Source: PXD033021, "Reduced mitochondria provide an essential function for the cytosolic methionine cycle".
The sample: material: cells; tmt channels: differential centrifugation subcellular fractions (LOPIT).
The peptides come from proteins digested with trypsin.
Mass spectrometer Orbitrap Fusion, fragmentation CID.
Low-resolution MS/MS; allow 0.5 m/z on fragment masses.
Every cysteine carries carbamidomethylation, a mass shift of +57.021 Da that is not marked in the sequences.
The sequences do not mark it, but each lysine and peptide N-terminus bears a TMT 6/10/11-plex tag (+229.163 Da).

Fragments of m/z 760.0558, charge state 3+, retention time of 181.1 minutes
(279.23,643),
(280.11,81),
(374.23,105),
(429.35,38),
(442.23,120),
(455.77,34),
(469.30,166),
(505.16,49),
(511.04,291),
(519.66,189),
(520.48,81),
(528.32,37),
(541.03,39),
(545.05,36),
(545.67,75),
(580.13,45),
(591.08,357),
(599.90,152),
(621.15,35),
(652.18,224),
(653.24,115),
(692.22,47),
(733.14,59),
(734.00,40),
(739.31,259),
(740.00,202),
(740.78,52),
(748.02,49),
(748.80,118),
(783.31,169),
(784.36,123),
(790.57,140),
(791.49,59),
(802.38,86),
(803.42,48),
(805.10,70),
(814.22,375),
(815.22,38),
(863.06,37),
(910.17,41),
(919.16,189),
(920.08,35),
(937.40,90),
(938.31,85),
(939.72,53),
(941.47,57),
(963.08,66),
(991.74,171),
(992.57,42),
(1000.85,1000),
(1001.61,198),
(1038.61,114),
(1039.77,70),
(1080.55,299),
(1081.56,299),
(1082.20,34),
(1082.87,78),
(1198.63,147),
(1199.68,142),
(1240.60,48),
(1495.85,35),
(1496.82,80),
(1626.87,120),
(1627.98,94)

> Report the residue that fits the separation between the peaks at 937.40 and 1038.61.
Gap: 101.21 | Match: threonine (T) | Residue mass: 101.05

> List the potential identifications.
1. LVYQGFTCPSIMPLYPY	99%

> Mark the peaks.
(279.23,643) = y2,
(280.11,81) = unassigned,
(374.23,105) = unassigned,
(429.35,38) = unassigned,
(442.23,120) = y3,
(455.77,34) = unassigned,
(469.30,166) = b6^2+,
(505.16,49) = unassigned,
(511.04,291) = unassigned,
(519.66,189) = unassigned,
(520.48,81) = unassigned,
(528.32,37) = unassigned,
(541.03,39) = unassigned,
(545.05,36) = unassigned,
(545.67,75) = unassigned,
(580.13,45) = unassigned,
(591.08,357) = b8-18^2+,
(599.90,152) = b8^2+,
(621.15,35) = unassigned,
(652.18,224) = y5,
(653.24,115) = y5 M+1,
(692.22,47) = unassigned,
(733.14,59) = unassigned,
(734.00,40) = unassigned,
(739.31,259) = b11-18^2+,
(740.00,202) = unassigned,
(740.78,52) = unassigned,
(748.02,49) = unassigned,
(748.80,118) = b11^2+,
(783.31,169) = y6,
(784.36,123) = unassigned,
(790.57,140) = b5,
(791.49,59) = b5 M+1,
(802.38,86) = unassigned,
(803.42,48) = unassigned,
(805.10,70) = b12-18^2+,
(814.22,375) = b12^2+,
(815.22,38) = unassigned,
(863.06,37) = unassigned,
(910.17,41) = unassigned,
(919.16,189) = b14^2+,
(920.08,35) = unassigned,
(937.40,90) = b6,
(938.31,85) = unassigned,
(939.72,53) = unassigned,
(941.47,57) = unassigned,
(963.08,66) = unassigned,
(991.74,171) = b15-18^2+,
(992.57,42) = unassigned,
(1000.85,1000) = b15^2+,
(1001.61,198) = unassigned,
(1038.61,114) = b7,
(1039.77,70) = b7 M+1,
(1080.55,299) = y9,
(1081.56,299) = unassigned,
(1082.20,34) = unassigned,
(1082.87,78) = unassigned,
(1198.63,147) = b8,
(1199.68,142) = unassigned,
(1240.60,48) = y10,
(1495.85,35) = b11,
(1496.82,80) = unassigned,
(1626.87,120) = b12,
(1627.98,94) = b12 M+1

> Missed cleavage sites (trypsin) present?
There are none.